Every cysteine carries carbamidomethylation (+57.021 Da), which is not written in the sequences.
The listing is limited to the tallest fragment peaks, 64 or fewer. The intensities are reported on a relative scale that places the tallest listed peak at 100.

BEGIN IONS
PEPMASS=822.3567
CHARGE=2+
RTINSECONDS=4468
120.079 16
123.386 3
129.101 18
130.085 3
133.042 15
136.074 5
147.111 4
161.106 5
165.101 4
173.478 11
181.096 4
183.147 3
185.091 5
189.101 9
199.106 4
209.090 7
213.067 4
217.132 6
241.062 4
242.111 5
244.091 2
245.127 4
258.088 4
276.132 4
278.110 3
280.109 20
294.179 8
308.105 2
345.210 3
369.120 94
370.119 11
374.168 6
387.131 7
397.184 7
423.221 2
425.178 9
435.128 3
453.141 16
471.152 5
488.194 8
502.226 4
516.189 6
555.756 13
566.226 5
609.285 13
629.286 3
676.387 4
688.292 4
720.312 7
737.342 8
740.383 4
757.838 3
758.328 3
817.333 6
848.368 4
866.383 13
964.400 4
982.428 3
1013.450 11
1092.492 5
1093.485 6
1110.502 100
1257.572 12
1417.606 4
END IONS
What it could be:
1) EPCFPFEQGEEFK (0.99)
Modifications: only the fixed ones
Monoisotopic mass: 1642.6974 Da
Error: +0.9 ppm
Intensity explained: 74%
Cleavages seen: 10 of 12
Observed mass: 1642.699 Da
Identified fragments:
147.11 y1
294.18 y2
423.22 y3
609.29 y5
737.34 y6
866.38 y7
1013.45 y8
1110.50 y9
555.76 y9 2+
1257.57 y10
629.29 y10 2+
1417.61 y11
387.13 b3
129.10 y1-H2O
130.09 y1-NH3
720.31 y6-NH3
848.37 y7-H2O
425.18 y7-NH3 2+
1092.49 y9-H2O
1093.49 y9-NH3
209.09 b2-H2O
369.12 b3-H2O
516.19 b4-H2O
199.11 a2
217.13 internal FP-CO
245.13 internal FP
258.09 internal PC
280.11 internal CF-CO
308.11 internal CF
374.17 internal PFE
502.23 internal PFEQ
688.29 internal PFEQGE
120.08 imm F
133.04 imm C(cam)

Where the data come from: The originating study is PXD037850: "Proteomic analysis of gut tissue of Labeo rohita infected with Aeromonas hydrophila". Organism(s): Labeo rohita. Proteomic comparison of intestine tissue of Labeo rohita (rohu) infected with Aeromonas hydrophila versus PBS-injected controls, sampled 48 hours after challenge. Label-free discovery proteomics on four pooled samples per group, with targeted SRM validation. The digest was prepared with trypsin. Recorded with HCD fragmentation (instrument: Orbitrap Fusion).